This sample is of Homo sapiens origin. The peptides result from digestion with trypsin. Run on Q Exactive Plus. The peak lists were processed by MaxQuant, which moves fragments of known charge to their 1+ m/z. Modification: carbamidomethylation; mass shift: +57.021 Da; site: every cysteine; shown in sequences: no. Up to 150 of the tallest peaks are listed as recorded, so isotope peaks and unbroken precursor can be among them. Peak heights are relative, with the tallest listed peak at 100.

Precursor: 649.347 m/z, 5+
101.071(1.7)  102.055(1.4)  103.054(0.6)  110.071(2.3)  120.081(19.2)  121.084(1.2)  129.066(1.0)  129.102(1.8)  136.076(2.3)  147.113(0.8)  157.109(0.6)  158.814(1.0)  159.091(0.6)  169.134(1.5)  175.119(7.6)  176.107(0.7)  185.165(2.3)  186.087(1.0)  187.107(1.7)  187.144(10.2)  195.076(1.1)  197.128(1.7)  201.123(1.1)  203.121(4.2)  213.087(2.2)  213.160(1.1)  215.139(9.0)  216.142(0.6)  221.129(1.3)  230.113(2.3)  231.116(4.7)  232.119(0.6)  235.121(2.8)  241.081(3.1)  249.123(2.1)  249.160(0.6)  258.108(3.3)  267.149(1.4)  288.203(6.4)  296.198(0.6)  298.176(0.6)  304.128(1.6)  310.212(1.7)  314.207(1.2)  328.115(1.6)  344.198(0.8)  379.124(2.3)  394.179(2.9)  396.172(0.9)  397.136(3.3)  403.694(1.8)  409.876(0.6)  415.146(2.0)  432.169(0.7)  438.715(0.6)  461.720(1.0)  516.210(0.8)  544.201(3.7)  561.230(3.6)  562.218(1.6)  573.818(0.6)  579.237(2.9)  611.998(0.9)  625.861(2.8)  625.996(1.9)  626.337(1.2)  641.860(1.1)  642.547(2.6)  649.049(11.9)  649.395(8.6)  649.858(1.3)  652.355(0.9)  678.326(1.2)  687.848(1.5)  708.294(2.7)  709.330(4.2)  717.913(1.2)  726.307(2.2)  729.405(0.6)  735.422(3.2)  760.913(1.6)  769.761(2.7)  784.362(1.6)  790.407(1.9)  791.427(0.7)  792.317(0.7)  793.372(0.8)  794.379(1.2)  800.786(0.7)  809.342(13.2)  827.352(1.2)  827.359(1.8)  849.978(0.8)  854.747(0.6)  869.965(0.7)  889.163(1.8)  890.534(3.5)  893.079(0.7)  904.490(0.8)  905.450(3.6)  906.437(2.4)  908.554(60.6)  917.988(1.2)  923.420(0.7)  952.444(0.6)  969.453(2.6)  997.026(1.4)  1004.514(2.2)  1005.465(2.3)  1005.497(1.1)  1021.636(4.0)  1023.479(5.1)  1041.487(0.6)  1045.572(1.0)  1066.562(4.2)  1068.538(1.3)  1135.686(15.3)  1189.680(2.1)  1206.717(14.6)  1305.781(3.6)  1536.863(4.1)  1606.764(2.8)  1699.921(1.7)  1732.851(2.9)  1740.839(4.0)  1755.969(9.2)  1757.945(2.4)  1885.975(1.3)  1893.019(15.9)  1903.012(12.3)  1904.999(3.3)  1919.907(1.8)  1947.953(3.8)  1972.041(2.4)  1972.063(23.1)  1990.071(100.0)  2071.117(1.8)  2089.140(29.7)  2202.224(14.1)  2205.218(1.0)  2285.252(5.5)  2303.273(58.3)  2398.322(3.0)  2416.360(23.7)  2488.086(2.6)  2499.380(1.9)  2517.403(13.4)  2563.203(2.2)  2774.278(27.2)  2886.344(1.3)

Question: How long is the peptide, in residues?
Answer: The peptide has 29 residues.

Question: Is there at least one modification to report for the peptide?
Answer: No, none.

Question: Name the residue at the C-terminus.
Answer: The residue is arginine (R).

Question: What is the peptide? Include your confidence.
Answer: QESSFFTLTIVPHGYTEVANIPVARPGRR - almost certain, 99%

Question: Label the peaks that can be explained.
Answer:
ion	m/z
a1	101.071
E immonium	102.055
H immonium	110.071
F immonium	120.081
F immonium M+1	121.084
Y immonium	136.076
y1-H2O	157.109
internal VP-CO	169.134
y1	175.119
internal IV-CO	185.165
internal AN	186.087
internal TL-CO	187.144
internal VP	197.128
internal IV	213.160
internal TL	215.139
internal TL M+1	216.142
internal FT-CO	221.129
a2	230.113
internal PH	235.121
b2-NH3	241.081
internal FT	249.123
b2	258.108
internal TIV-H2O	296.198
internal IVP	310.212
internal TIV	314.207
b3-NH3	328.115
b4-NH3	415.146
b4	432.169
b5-H2O	561.230
b5-NH3	562.218
b5	579.237
b6-H2O	708.294
y13^2+	717.913
b6	726.307
b7-H2O	809.342
b7	827.359
y15^2+	849.978
y16-NH3^2+	869.965
y8	908.554
b8-NH3	923.420
y9	1021.636
b9-H2O	1023.479
b9	1041.487
y10	1135.686
y11-NH3	1189.680
y11	1206.717
y12	1305.781
y16	1755.969
y17	1893.019
b17-H2O	1919.907
y18-H2O	1972.063
y18	1990.071
y19-H2O	2071.117
y19	2089.140
y20	2202.224
y21-H2O	2285.252
y21	2303.273
y22	2416.360
y23-H2O	2499.380
y23	2517.403

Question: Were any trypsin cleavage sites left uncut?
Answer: n = 1; after R28.

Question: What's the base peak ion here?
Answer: m/z 1990.071 is y18: the last 18 residues (PHGYTEVANIPVARPGRR), charge 1+.

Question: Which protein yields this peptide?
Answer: Intermembrane lipid transfer protein VPS13C (VPS13C, Q709C8), residues 2483 to 2511.